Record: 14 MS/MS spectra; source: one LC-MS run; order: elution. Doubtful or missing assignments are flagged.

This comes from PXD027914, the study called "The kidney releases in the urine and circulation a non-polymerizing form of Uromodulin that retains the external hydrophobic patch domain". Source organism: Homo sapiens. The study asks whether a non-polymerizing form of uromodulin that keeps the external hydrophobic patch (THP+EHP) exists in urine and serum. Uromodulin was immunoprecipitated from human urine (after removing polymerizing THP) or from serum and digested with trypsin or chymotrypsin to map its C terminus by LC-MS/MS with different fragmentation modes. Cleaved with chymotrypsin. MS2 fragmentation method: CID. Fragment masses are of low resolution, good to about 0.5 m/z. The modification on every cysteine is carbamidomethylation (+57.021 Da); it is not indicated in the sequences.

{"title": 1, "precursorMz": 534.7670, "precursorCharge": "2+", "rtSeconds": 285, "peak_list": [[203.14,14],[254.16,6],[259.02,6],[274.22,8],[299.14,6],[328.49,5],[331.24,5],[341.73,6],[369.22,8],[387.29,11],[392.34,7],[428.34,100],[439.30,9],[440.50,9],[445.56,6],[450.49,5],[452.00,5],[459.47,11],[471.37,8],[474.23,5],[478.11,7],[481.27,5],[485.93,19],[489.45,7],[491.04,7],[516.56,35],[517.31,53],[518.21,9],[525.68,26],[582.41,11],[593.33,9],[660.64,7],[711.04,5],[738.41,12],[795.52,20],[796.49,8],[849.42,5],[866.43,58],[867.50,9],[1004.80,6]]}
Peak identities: 203.14 -> y2 +PS, 331.24 -> y3 +K, 582.41 -> y5 +NH, 795.52 -> y7 +NV, 274.22 -> b2 +IC, 738.41 -> b6, 866.43 -> b7 +K, 849.42 -> b7-NH3, 525.68 -> precursor-H2O++, 796.49 -> y7 iso1, 867.50 -> b7 iso1
Possible peptides:
  ICNVNHKPS [99%]
Calculated monoisotopic mass: 1067.5182 Da | Backbone bonds with an ion: 4 of 8

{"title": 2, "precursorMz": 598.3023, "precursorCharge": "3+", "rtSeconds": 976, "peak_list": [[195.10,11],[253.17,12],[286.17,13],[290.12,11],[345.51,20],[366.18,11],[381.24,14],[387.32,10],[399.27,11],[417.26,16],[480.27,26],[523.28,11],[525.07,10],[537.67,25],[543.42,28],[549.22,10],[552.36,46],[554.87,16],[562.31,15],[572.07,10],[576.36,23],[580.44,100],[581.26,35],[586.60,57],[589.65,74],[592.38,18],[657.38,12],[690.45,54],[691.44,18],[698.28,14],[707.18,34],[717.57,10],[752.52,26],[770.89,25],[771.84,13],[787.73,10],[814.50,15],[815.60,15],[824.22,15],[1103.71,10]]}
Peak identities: 253.17 -> y2 +SF, 381.24 -> y3 +K, 480.27 -> y4 +V, 690.45 -> y6 +PI, 399.27 -> y11+++, 752.52 -> y14++ +ATH, 290.12 -> b2 +CE, 552.36 -> b10++, 707.18 -> b13++ +PIV, 770.89 -> b14++ +K, 814.50 -> b15++ +S, 576.36 -> y5-NH3, 543.42 -> b10-H2O++ or b15+++, 657.38 -> b12++ or y12-H2O++, 691.44 -> y6 iso1
Possible peptides:
  CEATHKTSTSPIVKSF [90%]
Calculated monoisotopic mass: 1791.8825 Da | Backbone bonds with an ion: 7 of 15

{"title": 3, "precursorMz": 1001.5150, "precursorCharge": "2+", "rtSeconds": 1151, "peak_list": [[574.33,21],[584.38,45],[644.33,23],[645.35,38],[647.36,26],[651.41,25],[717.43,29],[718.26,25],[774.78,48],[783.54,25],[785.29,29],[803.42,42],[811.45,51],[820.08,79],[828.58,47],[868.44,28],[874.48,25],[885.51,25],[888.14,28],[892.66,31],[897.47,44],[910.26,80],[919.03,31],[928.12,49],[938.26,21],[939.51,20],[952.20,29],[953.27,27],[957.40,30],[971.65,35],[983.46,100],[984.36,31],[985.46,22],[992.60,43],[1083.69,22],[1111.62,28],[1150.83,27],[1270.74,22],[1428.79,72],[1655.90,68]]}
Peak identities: 574.33 -> y5, 584.38 -> b5, 811.45 -> b7 +QV, 868.44 -> b8 +G, 1111.62 -> b11 +SGV, 1428.79 -> b14 +TTD, 1655.90 -> b16 +QV, 828.58 -> b16++, 892.66 -> b17++ +Q, 928.12 -> b18++ +A, 874.48 -> y8-NH3, 783.54 -> a7, 992.60 -> precursor-H2O++
Possible peptides:
  LREGKQVGSGVTTDQVQAE [90%]
Calculated monoisotopic mass: 2001.0127 Da | Backbone bonds with an ion: 8 of 18

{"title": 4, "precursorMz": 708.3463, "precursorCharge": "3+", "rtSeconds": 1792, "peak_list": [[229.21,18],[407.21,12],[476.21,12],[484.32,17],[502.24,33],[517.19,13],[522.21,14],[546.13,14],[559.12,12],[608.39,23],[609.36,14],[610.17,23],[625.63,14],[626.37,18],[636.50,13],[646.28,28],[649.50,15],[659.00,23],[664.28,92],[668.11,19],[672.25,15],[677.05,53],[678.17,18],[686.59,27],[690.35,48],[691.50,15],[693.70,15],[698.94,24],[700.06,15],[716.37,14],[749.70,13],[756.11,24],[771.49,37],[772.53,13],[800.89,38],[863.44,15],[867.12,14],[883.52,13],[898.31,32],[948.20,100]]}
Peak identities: 229.21 -> y2 +PL, 771.49 -> y7, 677.05 -> b12++, 948.20 -> b17++, 716.37 -> b13-H2O++, 772.53 -> y7 iso1
Possible peptides:
  NHGKTFTCTAAYPESKTPL [60%]

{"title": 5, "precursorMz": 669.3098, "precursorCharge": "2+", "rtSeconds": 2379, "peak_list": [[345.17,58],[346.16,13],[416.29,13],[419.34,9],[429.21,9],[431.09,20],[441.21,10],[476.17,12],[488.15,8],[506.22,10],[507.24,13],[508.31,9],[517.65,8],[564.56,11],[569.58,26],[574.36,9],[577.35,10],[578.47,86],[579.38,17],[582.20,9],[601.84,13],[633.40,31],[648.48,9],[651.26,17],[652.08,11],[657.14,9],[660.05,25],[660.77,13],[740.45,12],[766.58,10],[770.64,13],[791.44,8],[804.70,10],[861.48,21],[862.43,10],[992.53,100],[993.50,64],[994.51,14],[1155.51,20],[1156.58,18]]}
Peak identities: 345.17 -> y2 +YY, 476.17 -> y3 +M, 416.29 -> b4, 574.36 -> b6 +AS, 861.48 -> b9 +DTA, 992.53 -> b10 +M, 1155.51 -> b11 +Y, 578.47 -> b11++, 660.05 -> precursor-H2O++, 862.43 -> b9 iso1, 993.50 -> b10 iso1, 1156.58 -> b11 iso1
Possible peptides:
  SSLKASDTAMYY with an M+1 precursor [99%]
Calculated monoisotopic mass: 1335.6017 Da | Backbone bonds with an ion: 5 of 11

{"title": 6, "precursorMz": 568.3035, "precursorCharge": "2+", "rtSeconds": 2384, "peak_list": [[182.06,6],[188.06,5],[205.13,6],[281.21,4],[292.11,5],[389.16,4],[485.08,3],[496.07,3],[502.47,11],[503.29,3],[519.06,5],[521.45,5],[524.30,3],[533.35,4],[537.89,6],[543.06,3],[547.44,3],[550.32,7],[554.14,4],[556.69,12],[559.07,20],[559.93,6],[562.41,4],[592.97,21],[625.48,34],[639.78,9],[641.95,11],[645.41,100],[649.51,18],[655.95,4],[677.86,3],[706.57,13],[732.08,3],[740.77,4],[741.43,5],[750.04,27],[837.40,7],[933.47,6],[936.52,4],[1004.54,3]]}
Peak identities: 837.40 -> y8, 936.52 -> y9 +V, 933.47 -> b9, 1004.54 -> b10 +A, 182.06 -> b2-H2O, 281.21 -> b3-H2O, 559.07 -> precursor-H2O++
Possible peptides:
  AKVPSSYAEAL [90%]
Calculated monoisotopic mass: 1134.5921 Da | Backbone bonds with an ion: 4 of 10

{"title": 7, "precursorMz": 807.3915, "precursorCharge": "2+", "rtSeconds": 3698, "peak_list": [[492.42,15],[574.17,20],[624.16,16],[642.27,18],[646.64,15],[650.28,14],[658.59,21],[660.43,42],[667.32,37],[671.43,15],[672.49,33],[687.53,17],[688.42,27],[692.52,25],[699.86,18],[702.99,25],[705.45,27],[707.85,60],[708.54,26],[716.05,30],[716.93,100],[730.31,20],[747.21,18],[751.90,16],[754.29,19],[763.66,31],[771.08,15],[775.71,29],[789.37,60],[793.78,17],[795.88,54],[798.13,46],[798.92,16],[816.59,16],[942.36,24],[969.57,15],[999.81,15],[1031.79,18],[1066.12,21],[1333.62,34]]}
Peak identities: 688.42 -> b6, 816.59 -> b7 +K, 1333.62 -> b12, 667.32 -> b12++, 716.93 -> b13++ +V, 671.43 -> b6-NH3, 660.43 -> a6
Possible peptides:
  LQMN[Deamidated]SLKTEDTAVY [25%]
  LQ[Deamidated]MNSLKTEDTAVY [20%]

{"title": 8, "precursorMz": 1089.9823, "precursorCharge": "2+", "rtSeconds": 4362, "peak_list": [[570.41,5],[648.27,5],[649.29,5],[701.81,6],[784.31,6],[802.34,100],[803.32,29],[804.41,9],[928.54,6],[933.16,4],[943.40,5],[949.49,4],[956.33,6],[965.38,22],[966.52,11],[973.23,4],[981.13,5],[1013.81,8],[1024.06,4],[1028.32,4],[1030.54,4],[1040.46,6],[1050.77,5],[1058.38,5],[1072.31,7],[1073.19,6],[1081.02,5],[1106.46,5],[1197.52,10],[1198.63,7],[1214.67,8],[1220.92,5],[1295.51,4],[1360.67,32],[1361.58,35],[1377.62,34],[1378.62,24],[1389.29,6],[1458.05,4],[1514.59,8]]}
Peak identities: 648.27 -> y6, 802.34 -> y8 +PG, 965.38 -> y9 +Y, 1214.67 -> b11, 1377.62 -> b12 +Y, 784.31 -> y8-H2O, 949.49 -> b9-NH3, 1197.52 -> b11-NH3, 1360.67 -> b12-NH3, 1514.59 -> b14-NH3, 1081.02 -> precursor-H2O++, 803.32 -> y8 iso1, 1198.63 -> b11-NH3 iso1, 1378.62 -> b12 iso1
Possible peptides:
  QGTYHPPGQTFYPGPGCDSL [90%]
Calculated monoisotopic mass: 2177.9477 Da | Backbone bonds with an ion: 3 of 19

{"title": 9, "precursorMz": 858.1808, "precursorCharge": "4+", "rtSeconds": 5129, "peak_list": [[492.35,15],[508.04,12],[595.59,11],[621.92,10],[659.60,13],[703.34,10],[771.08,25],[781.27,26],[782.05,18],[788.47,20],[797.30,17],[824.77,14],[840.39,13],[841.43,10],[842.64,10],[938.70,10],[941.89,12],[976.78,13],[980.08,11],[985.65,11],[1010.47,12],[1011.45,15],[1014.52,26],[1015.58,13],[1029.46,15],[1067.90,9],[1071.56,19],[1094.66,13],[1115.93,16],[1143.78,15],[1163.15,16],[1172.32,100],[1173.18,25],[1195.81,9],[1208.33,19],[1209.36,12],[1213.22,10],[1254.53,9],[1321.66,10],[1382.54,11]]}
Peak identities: 492.35 -> y4, 788.47 -> y7 +PQA, 621.92 -> y11++, 1011.45 -> y18++, 980.08 -> b26+++, 508.04 -> b8++ or y9++, 1014.52 -> y9 or b8, 1208.33 -> y22++ or b21++
Possible peptides:
  VQWMQRGQPLSPEKYVTSAPMPEPQAPGRY with an M+1 precursor [35%]
  VQ[Deamidated]WMQRGQPLSPEKYVTSAPMPEPQAPGRY [10%]
  VQWMQRGQ[Deamidated]PLSPEKYVTSAPMPEPQAPGRY [10%]
  VQWMQ[Deamidated]RGQPLSPEKYVTSAPMPEPQAPGRY [5%]

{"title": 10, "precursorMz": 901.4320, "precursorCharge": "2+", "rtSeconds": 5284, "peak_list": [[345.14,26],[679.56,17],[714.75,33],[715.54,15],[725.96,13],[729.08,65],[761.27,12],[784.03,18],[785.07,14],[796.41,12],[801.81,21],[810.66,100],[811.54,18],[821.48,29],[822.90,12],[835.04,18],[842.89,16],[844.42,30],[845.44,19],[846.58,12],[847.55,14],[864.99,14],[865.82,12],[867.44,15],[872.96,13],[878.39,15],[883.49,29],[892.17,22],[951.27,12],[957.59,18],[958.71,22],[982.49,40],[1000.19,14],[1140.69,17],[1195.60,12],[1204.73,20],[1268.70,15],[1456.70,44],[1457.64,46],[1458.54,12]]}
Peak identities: 714.75 -> y12++, 844.42 -> y14++ +QM, 1456.70 -> b13, 729.08 -> b13++, 810.66 -> b14++ +Y, 1268.70 -> b11-H2O, 345.14 -> y2 or a3, 892.17 -> precursor-H2O++, 1457.64 -> b13 iso1
Possible peptides:
  LQMNNLRAEDTGIYY with an M+1 precursor [55%]

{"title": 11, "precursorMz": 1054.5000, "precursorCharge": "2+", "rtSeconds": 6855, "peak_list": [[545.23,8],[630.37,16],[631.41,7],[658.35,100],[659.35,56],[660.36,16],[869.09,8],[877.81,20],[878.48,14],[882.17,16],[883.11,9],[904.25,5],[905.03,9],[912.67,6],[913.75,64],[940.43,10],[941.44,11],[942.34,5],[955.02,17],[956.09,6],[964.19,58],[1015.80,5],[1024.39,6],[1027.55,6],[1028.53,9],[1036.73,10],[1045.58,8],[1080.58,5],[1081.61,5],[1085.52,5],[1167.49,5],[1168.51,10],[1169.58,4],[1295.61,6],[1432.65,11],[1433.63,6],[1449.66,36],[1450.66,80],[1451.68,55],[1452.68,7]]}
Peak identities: 1080.58 -> y10, 1167.49 -> y11 +S, 1450.66 -> y14 +PGQ[Deamidated], 545.23 -> b4, 658.35 -> b5 +L, 941.44 -> b8 +PGQ[Deamidated], 1028.53 -> b9 +S, 1085.52 -> b10 +G, 1295.61 -> b12 +PL, 913.75 -> b17++, 964.19 -> b18++ +T, 1432.65 -> y14-H2O, 869.09 -> b16-H2O++, 955.02 -> b18-H2O++, 630.37 -> a5, 1045.58 -> precursor-H2O++, 659.35 -> b5 iso1, 942.34 -> b8 iso1, 1451.68 -> y14 iso1
Possible peptides:
  DRCLLPGQ[Deamidated]SGPLCDALATY [80%]

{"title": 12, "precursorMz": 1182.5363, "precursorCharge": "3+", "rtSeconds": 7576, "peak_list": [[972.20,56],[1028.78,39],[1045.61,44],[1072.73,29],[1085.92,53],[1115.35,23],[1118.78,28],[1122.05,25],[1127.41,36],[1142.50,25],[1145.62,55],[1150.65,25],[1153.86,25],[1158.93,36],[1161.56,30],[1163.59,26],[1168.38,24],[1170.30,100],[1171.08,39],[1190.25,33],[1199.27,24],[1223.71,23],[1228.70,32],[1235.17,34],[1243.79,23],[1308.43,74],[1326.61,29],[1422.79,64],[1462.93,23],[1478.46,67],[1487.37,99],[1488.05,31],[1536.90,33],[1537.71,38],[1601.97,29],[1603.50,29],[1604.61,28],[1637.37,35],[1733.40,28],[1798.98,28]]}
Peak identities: 1142.50 -> y9, 972.20 -> y17++, 1028.78 -> y18++ +L, 1085.92 -> y19++ +D, 1170.30 -> y21++ +PA, 1243.79 -> y22++ +M[Oxidation], 1308.43 -> y23++ +E, 1422.79 -> y25++ +ND, 1487.37 -> y26++ +E, 1536.90 -> y27++ +V, 1603.50 -> b14, 1223.71 -> y10-H2O, 1604.61 -> b14 iso1
Possible peptides:
  CIAEVENDEM[Oxidation]PADLPSLAADFVESKDVCKNY [90%]
Calculated monoisotopic mass: 3544.5684 Da | Backbone bonds with an ion: 10 of 30

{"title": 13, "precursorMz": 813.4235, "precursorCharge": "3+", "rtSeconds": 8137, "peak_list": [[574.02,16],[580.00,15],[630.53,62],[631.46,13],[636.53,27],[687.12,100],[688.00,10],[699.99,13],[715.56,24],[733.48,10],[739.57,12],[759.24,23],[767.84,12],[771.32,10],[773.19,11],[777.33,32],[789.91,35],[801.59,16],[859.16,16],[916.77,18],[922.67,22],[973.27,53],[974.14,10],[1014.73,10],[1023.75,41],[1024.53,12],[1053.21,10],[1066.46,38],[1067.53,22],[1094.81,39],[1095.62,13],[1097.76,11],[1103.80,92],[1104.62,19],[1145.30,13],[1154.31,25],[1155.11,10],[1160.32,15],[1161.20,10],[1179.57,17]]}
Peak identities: 1066.46 -> y20++, 973.27 -> b18++, 1023.75 -> b19++ +T, 1103.80 -> b20++ +C, 1154.31 -> b21++ +T, 636.53 -> b12-H2O++, 1014.73 -> b19-H2O++, 1094.81 -> b20-H2O++
Possible peptides:
  FCKGSVIQKALGGEDVRVTCTL [60%]

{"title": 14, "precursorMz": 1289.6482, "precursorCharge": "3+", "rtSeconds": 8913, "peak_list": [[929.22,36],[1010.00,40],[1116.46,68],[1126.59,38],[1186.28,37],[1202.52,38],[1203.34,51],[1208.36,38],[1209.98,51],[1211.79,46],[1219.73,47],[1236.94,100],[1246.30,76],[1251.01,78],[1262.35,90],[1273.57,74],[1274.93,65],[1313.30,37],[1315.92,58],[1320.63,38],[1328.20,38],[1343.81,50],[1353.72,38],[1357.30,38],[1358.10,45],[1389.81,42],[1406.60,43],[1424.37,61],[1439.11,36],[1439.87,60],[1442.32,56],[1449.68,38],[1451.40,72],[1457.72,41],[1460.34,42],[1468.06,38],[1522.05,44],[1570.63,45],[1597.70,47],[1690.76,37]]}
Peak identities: 1236.94 -> y24++, 1406.60 -> y28++, 1442.32 -> y29++ +A, 929.22 -> b21++, 1457.72 -> b31++, 1522.05 -> b32++ +Q, 1570.63 -> b33++ +P
Possible peptides:
  TSVSPTQ[Deamidated]GAGPAGVSPPPLPGAGTQ[Deamidated]HHPSKLQPDLSHSGL [25%]
  TSVSPTQ[Deamidated]GAGPAGVSPPPLPGAGTQHHPSKLQ[Deamidated]PDLSHSGL [20%]